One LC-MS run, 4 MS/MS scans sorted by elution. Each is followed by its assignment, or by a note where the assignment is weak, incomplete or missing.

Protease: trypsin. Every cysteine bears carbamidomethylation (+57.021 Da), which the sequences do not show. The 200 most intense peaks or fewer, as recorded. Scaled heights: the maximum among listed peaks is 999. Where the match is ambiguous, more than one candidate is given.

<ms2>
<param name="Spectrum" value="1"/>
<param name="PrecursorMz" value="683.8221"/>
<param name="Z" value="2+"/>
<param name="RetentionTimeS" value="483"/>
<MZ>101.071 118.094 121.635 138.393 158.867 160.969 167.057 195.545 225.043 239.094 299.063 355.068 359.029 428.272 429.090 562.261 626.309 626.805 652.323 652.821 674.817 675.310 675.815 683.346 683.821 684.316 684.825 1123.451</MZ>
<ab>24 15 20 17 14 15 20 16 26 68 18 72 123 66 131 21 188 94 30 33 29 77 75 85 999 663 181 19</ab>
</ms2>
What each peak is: -
Candidate: no reliable match

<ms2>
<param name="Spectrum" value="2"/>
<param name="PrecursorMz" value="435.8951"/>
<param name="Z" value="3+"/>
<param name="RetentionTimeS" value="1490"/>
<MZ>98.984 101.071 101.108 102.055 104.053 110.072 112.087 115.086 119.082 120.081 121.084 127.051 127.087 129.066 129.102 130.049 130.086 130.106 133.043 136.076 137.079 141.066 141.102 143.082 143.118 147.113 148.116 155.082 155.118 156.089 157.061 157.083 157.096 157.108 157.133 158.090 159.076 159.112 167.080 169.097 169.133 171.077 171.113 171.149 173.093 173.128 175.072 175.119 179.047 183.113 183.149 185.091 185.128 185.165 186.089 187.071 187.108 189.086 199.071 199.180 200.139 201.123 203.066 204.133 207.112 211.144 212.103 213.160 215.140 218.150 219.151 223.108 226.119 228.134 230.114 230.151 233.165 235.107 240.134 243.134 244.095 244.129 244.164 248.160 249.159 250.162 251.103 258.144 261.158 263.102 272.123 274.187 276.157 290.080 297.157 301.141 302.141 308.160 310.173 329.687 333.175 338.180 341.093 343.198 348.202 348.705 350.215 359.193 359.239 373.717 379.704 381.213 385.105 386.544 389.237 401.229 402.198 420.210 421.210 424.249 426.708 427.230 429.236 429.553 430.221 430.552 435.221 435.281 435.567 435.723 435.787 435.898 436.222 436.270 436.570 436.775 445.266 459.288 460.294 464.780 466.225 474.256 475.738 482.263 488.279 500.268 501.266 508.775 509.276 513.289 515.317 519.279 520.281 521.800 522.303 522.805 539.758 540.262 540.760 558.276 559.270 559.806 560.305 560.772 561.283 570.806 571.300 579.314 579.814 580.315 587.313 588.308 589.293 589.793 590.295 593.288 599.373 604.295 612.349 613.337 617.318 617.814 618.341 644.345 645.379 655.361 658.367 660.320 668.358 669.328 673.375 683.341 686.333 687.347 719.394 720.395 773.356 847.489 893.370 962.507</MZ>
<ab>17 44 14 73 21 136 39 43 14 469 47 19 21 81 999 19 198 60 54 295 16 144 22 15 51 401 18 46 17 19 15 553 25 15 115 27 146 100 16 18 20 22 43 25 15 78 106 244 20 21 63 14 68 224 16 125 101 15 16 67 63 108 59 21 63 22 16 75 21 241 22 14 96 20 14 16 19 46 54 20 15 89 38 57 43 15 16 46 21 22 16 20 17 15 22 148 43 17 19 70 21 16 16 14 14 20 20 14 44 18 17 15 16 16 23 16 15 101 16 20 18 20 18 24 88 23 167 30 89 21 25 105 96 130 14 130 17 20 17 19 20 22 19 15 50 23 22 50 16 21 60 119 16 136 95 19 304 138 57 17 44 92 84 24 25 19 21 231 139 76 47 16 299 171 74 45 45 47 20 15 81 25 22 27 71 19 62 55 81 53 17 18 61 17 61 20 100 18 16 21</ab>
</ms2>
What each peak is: -
Candidate: no peptide assigned

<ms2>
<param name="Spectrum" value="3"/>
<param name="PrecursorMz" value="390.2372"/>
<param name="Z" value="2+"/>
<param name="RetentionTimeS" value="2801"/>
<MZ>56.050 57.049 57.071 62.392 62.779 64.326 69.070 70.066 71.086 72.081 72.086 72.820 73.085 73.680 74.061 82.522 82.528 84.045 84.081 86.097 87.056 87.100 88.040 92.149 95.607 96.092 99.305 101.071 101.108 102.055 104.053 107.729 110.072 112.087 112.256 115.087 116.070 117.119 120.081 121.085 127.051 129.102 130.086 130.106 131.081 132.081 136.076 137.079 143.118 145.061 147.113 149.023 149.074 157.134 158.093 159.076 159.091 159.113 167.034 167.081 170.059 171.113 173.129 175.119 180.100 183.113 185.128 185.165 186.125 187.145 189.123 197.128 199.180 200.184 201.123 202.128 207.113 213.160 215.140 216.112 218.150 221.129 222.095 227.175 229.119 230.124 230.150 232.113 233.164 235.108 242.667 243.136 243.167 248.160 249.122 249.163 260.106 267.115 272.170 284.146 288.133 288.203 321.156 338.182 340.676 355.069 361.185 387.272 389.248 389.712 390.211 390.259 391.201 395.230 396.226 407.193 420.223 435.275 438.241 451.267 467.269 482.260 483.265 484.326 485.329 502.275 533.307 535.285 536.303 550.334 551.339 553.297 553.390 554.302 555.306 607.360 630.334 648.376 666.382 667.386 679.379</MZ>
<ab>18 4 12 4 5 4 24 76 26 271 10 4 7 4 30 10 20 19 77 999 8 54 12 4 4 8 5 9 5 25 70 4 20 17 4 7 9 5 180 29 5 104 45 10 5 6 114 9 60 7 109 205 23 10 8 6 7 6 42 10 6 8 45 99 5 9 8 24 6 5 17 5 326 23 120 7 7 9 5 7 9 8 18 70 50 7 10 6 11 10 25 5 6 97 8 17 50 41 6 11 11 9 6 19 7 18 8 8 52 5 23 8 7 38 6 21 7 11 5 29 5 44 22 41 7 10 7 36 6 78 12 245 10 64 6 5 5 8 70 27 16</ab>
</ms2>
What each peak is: [(147.113, "y1 +K"), (248.160, "y2 +T"), (395.230, "y3 +F"), (482.260, "y4 +S"), (553.297, "y5 +A"), (666.382, "y6 +L"), (227.175, "b2 +IL"), (129.102, "y1-H2O"), (130.086, "y1-NH3"), (230.150, "y2-H2O"), (535.285, "y5-H2O"), (648.376, "y6-H2O"), (199.180, "a2"), (131.081, "AS-CO internal"), (157.134, "LA-CO internal"), (159.076, "AS internal"), (185.128, "LA internal"), (207.113, "SF-CO internal"), (221.129, "FT-CO internal"), (235.108, "SF internal"), (249.122, "FT internal"), (407.193, "ASFT internal"), (74.061, "imm. T"), (84.081, "imm. K-NH3"), (86.097, "imm. L/I"), (101.108, "imm. K"), (120.081, "imm. F"), (87.100, "imm. L/I isotope"), (121.085, "imm. F isotope"), (130.106, "y1-H2O isotope"), (200.184, "a2 isotope"), (249.163, "y2 isotope"), (483.265, "y4 isotope"), (554.302, "y5 isotope"), (555.306, "y5 2nd isotope"), (667.386, "y6 isotope")]
Candidate: ILASFTK
Confidence: high

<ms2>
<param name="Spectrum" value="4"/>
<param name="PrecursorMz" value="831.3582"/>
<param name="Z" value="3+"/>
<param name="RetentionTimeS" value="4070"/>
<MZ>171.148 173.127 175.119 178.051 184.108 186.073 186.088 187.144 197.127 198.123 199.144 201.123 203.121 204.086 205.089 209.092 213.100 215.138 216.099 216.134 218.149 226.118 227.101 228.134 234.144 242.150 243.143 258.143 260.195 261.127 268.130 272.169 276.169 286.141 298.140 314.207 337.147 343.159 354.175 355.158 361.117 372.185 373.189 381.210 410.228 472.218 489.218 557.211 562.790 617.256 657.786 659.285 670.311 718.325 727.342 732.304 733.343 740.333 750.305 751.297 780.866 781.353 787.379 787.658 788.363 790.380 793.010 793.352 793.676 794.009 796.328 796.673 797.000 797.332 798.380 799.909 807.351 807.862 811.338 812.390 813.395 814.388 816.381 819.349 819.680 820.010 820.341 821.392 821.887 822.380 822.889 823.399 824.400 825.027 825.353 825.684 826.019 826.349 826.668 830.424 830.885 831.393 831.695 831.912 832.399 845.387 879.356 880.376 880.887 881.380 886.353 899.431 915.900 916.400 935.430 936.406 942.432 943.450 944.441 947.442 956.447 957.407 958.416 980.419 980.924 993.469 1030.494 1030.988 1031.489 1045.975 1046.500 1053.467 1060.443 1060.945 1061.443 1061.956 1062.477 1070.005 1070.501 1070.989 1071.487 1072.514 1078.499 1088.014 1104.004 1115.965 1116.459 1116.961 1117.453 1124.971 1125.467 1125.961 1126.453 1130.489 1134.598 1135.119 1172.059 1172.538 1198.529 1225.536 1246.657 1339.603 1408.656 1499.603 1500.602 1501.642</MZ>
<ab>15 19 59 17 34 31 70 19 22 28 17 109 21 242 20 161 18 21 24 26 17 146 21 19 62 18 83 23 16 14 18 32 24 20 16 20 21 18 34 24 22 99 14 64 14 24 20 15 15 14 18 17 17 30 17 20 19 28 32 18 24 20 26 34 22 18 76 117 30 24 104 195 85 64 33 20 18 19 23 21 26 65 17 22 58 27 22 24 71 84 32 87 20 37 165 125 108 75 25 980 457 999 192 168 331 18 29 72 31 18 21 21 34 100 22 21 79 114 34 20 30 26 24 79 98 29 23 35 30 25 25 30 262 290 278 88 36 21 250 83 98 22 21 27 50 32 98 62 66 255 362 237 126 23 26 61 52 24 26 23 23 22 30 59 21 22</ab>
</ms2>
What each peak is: -
Candidate: no confident match